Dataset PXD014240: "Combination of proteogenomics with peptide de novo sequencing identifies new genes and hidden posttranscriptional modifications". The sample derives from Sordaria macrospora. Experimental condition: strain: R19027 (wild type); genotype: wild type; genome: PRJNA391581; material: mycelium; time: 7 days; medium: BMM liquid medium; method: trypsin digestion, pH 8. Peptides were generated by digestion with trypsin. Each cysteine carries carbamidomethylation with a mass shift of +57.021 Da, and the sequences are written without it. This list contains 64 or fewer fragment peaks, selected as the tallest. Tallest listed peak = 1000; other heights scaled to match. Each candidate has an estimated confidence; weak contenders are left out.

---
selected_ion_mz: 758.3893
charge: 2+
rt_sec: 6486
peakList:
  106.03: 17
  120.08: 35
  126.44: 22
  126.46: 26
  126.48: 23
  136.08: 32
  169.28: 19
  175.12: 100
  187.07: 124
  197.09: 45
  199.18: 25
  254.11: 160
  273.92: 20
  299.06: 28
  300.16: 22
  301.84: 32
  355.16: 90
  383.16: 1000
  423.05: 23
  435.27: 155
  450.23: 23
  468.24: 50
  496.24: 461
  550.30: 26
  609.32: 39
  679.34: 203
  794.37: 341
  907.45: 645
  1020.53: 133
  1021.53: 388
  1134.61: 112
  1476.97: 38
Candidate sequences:
1) VN[Ammonia-loss]GELLLDEDFLR, 75%
Precursor neutral mass: 1514.764 Da
Fragment ions:
y1 175.12
y3 435.27
y4 550.30
y5 679.34
y6 794.37
y7 907.45
y8 1020.53
b2 197.09
b3 254.11
b4 383.16
b5 496.24
b6 609.32
a4 355.16
a5 468.24
GE internal 187.07
GEL internal 300.16
imm F 120.08